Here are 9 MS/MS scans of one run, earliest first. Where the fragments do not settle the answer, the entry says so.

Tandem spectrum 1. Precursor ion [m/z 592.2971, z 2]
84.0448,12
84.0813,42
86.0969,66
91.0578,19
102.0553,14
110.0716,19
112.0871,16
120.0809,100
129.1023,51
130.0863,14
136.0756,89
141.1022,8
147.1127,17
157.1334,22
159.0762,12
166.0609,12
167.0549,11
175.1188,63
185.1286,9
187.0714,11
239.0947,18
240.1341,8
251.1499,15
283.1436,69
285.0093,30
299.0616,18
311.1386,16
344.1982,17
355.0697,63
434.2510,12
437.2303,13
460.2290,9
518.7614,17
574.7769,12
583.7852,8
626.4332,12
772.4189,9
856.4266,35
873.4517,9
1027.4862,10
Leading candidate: FYGENELRR
Estimated confidence: 0.70
Ion assignments:
* 175.1188 = y1
* 344.1982 = y5²⁺
* 873.4517 = y7
* 437.2303 = y7²⁺
* 518.7614 = y8²⁺
* 311.1386 = b2
* 856.4266 = y7-NH3
* 283.1436 = a2
* 583.7852 = precursor-NH3²⁺
* 159.0762 = int GE-CO
* 187.0714 = int GE
* 84.0448 = immonium E-H2O
* 86.0969 = immonium L/I
* 102.0553 = immonium E
* 112.0871 = immonium R-NH3
* 120.0809 = immonium F
* 136.0756 = immonium Y

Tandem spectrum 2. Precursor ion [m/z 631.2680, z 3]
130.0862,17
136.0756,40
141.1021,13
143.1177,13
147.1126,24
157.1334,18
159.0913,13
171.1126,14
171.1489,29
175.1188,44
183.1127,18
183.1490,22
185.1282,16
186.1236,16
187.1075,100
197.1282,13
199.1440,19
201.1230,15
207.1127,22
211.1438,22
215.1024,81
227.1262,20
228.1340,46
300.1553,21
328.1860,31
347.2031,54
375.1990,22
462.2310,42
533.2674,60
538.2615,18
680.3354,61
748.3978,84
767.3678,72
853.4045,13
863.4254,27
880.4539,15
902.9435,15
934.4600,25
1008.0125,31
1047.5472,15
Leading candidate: unidentified
Part of the spectrum fits: DVLADPLYNNK (2+), giving y1 147.1126, b2 215.1024, b3 328.1860, y3 375.1990, y4 538.2615, y6 748.3978, y7 863.4254, y8 934.4600, y9 1047.5472

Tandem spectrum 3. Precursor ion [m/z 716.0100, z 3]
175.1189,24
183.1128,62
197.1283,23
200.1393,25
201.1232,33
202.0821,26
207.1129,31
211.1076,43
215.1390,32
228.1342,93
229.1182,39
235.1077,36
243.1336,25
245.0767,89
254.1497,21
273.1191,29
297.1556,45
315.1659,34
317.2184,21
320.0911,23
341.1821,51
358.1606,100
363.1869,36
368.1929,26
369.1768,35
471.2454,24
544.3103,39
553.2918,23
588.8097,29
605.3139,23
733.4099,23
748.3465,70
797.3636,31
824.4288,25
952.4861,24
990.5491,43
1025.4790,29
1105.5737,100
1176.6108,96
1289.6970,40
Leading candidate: GM(+15.99)DFSLEGIDLGDVHPNSVK
Estimated confidence: 0.60
Ion assignments:
* 544.3103 = y5
* 341.1821 = y6²⁺
* 952.4861 = y9
* 320.0911 = b3
Likely interfering peptide: LNSAIDELLADGTVKEISEK (3+), giving b2 228.1342, b3 315.1659, y3 363.1869, y5 605.3139, y6 733.4099, y9 990.5491, y10 1105.5737, y11 1176.6108, y12 1289.6970

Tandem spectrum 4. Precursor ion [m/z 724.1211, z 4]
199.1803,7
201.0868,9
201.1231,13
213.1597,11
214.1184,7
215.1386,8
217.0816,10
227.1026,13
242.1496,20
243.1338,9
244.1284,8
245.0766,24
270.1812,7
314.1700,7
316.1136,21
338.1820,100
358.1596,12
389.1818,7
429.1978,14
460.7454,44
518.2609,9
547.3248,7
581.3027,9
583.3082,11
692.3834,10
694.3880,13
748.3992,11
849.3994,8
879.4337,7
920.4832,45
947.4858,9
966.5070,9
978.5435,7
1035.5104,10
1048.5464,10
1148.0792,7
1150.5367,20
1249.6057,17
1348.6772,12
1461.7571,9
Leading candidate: unidentified

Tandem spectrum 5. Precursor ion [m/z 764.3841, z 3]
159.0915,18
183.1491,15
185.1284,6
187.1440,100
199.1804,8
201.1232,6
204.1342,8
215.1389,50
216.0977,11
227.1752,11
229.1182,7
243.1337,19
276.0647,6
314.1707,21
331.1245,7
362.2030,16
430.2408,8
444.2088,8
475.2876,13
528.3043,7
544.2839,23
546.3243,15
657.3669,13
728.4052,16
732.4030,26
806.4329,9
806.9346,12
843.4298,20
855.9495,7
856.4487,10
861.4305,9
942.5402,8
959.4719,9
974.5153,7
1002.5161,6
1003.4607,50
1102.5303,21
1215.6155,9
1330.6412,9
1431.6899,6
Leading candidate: AELSQKAAATSEANAKTSENAAK
Estimated confidence: 0.25
Ion assignments:
* 314.1707 = b3
* 657.3669 = b6
* 728.4052 = b7
* 201.1232 = y2-NH3
* 1215.6155 = y12-H2O

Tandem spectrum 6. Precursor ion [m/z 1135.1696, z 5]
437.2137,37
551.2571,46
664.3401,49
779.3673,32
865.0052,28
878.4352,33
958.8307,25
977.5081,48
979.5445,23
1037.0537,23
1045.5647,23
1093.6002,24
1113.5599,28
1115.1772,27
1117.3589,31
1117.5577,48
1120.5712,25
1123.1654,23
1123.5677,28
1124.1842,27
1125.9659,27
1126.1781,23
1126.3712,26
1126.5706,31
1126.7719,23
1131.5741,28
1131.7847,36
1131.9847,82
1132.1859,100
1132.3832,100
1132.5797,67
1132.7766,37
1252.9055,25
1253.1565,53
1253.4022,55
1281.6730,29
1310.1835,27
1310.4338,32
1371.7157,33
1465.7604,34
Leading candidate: not identified

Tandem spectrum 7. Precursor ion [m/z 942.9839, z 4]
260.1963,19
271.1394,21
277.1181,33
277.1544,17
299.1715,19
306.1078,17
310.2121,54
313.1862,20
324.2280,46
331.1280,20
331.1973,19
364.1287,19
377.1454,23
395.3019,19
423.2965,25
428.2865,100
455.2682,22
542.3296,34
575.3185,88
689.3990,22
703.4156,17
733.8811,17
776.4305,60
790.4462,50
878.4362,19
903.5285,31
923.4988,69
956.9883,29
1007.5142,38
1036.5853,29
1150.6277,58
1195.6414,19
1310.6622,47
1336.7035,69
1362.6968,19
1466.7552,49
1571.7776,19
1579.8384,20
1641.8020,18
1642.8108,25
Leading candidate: no peptide assigned

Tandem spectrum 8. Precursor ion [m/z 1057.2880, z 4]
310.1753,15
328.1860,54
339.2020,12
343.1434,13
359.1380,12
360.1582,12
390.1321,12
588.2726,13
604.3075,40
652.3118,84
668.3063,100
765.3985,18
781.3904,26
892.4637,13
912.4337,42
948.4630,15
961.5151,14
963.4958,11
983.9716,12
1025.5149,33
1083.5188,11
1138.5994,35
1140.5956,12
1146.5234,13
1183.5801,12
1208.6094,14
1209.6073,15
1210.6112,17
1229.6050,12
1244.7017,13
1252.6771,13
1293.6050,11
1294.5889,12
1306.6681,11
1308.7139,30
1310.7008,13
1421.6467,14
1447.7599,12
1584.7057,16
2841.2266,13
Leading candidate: no reliable match

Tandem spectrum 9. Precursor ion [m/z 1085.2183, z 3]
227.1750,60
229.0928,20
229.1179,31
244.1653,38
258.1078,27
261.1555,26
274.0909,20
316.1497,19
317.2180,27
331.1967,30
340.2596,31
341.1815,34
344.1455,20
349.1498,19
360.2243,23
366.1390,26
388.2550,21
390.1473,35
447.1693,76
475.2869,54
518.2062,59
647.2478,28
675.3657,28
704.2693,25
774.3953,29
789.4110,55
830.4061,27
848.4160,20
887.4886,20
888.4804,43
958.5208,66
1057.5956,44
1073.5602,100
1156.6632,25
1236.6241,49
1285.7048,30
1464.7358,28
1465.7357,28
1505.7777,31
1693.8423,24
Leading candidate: unknown
Part of the spectrum fits: QMFGAEGYEVVAINDLTSPK (2+), giving y2 244.1653, y3 331.1967, y7 774.3953, y8 887.4886, y9 958.5208, y10 1057.5956, y11 1156.6632, y12 1285.7048, y14 1505.7777

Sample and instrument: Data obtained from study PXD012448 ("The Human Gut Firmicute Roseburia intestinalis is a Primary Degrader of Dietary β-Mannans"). The sample material stems from Roseburia intestinalis L1-82. The sample: strain: L1-82; genome: PRJNA30005; medium: YCFA with 0.5% glucose; time: mid-exponential phase. The proteins were cleaved with trypsin. Instrument and fragmentation method: Q Exactive, HCD.